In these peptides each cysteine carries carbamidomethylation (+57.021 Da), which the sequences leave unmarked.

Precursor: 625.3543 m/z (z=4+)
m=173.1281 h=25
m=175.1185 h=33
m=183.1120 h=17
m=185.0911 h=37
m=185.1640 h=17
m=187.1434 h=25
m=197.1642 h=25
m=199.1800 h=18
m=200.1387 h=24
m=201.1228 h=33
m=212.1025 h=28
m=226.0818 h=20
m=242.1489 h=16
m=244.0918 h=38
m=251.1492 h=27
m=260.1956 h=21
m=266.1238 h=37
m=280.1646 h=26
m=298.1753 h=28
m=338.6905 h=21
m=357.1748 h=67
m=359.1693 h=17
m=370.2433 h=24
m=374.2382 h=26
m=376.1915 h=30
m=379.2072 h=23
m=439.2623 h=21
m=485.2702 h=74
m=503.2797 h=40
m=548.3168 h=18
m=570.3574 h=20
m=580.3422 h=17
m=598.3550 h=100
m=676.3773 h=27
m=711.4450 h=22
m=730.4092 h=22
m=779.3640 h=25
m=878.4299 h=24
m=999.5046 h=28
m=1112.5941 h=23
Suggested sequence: KLQDILPSIIHQLGPDNLENLK (very likely)
Elemental formula: C112H188N30O34
Calculated monoisotopic mass: 2497.3904 Da
Intensity explained: 54%
Bonds covered: 10 of 21
Neutral mass: 2497.388 Da
Residues the ladder does not order: K1-Q3, P7-Q12, G14-D16, N17-L18, L21-K22
Fragment matches:
y2+	260.1956
internal-LPS-H2O	280.1646
internal-LPS	298.1753
internal-LQD	357.1748
b3+	370.2433
y3+	374.2382
internal-IHQ	379.2072
b8-H2O++	439.2623
b4+	485.2702
y4+	503.2797
internal-PSIIH	548.3168
a5+	570.3574
b5-H2O+	580.3422
b5+	598.3550
internal-PSIIHQ	676.3773
b6+	711.4450
y6+	730.4092
y9+	999.5046
y10+	1112.5941

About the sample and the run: Proteins were cut into peptides with trypsin. Dissociation method: HCD.